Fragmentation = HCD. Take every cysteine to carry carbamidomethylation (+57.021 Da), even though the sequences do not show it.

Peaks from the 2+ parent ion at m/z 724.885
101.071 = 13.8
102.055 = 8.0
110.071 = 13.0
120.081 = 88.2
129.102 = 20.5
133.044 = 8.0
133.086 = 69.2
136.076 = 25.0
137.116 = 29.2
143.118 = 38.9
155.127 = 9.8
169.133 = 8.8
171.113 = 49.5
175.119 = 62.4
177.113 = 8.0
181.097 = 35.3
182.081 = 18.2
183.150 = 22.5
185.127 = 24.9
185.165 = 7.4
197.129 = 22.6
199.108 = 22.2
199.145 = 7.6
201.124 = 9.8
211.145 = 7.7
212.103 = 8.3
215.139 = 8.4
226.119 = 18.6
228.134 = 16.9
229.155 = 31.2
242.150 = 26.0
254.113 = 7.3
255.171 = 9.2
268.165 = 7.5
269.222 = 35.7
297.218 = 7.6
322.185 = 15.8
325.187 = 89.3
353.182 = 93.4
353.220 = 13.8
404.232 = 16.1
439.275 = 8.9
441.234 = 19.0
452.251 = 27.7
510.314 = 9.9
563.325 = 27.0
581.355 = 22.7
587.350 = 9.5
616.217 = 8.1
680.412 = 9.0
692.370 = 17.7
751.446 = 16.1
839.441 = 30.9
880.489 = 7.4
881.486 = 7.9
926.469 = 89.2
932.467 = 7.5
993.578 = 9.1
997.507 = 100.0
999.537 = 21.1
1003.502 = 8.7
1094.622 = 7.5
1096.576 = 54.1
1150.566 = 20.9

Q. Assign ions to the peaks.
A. 997.51: y8, 353.18: b4, 325.19: a4, 926.47: y7, 120.08: imm F, 175.12: y1, 1096.58: y9, 171.11: int(AV), 143.12: int(AV-CO), 839.44: y6, 452.25: b5, 563.33: y4, 242.15: int(QL), 226.12: a3, 692.37: y5, 322.19: y2, 101.07: imm Q, 102.06: imm E, 199.15: int(VV), 254.11: b3

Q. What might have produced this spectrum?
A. [-17.0265]-QAAVVASFEQLFR [very high, 99%]